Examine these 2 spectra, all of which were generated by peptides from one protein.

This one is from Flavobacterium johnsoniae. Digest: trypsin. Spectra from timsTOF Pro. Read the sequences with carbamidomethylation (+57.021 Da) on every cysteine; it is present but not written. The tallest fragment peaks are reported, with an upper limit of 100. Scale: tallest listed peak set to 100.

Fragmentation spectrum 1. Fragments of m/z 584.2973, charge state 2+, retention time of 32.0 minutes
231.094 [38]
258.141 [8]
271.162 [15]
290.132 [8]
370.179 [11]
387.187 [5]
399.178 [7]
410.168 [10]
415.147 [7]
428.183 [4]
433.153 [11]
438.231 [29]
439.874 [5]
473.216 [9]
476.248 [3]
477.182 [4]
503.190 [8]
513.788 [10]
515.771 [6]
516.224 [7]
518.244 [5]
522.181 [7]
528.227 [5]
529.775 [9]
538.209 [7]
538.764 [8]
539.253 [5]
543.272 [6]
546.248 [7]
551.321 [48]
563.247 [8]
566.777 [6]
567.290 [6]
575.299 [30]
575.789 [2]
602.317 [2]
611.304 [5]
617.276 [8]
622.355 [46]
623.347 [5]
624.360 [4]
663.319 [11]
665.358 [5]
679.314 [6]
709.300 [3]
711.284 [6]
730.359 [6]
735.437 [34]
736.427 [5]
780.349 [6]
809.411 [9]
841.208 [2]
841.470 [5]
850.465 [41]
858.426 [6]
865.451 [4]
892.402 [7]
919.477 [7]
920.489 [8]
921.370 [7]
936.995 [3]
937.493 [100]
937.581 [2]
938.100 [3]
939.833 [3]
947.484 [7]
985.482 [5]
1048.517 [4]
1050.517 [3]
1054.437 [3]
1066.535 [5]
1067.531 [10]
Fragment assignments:
y3 +YQK 438.231
y4 +I 551.321
y5 +A 622.355
y6 +L 735.437
y7 +D 850.465
y8 +S 937.493
y9 +E 1066.535
b2 +TE 231.094
b4 +SD 433.153
b5 +L 546.248
b6 +A 617.276
b7 +I 730.359
y2-NH3 258.141
y8-H2O 919.477
y9-H2O 1048.517
b4-H2O 415.147
b5-H2O 528.227
a3 290.132
a5 518.244
precursor-H2O^2 575.299
precursor-NH3^2 575.789
int SDLA 387.187
int AIYQ 476.248
Best candidate: TESDLAIYQK
Assignment confidence: very high, 99%

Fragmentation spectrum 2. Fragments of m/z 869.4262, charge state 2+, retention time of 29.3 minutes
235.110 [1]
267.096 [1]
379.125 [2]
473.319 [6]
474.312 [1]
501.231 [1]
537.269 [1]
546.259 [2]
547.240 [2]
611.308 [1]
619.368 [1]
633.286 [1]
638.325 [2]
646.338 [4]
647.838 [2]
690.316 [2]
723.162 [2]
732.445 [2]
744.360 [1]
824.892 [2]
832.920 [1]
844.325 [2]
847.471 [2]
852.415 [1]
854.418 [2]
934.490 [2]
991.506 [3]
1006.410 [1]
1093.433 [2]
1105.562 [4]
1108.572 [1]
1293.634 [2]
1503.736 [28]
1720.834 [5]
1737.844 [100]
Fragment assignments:
y4 473.319
y7 +STA 732.445
y8 +D 847.471
y9 +S 934.490
y10 +G 991.506
y11 +N 1105.562
y13^2 +SV 646.338
y15 +PD 1503.736
b2 +FS 235.110
b6 633.286
b10 1006.410
b11 +S 1093.433
precursor 1737.844
Best candidate: FSPDSVNGSDSTAGLKR
Assignment confidence: very high, 99%

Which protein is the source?
Type I restriction enzyme endonuclease subunit (Fjoh_4396, A5FBL4).

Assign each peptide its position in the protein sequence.
FSPDSVNGSDSTAGLKR (358-374), TESDLAIYQK (397-406).

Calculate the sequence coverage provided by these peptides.
That is 27 of 1038 residues, so 3%.